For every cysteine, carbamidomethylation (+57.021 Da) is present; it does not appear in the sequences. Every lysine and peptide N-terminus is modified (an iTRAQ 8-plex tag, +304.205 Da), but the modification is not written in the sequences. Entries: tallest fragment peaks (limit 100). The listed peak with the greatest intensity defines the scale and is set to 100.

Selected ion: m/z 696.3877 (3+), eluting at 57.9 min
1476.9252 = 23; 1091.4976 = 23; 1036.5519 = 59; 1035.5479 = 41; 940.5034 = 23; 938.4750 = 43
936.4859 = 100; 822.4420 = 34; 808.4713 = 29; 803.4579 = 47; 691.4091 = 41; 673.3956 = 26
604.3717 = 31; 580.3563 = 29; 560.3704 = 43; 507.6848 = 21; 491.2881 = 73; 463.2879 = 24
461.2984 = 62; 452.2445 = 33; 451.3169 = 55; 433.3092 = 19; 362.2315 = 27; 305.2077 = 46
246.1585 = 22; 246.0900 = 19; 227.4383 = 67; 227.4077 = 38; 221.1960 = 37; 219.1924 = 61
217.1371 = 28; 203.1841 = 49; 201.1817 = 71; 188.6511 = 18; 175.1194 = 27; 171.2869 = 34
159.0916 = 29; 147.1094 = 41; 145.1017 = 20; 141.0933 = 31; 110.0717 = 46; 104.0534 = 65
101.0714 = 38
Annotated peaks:
mz,ion
104.05,M immonium
159.09,W immonium
305.21,whole tag
451.32,y1
491.29,b1
580.36,y2
604.37,b2
673.40,b3-H2O
691.41,b3
808.47,y4
822.44,b4
936.49,b5
1035.55,b6
Likeliest peptide: WLSMNVLMLDEK
Posterior probability: 99%
Competing matches: none
Modified residues: only the fixed ones; Chemical formula: C80[13C]14H155N21[15N]2O25S2; Monoisotopic mass: 2086.1416 Da; Share of listed intensity explained: 35%; Bonds covered: 9 of 11; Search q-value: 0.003; Protein: Glycine amidinotransferase (GATM, A0A452EZU8); Position in protein: 357-368; Precursor neutral mass: 2086.141 Da; Stretches of unproven order: L7-M8, L9-D10

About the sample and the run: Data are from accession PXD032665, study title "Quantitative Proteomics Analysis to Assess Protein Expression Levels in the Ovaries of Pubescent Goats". Source species: Capra hircus. Protease used: trypsin. Spectrometer: Q Exactive HF.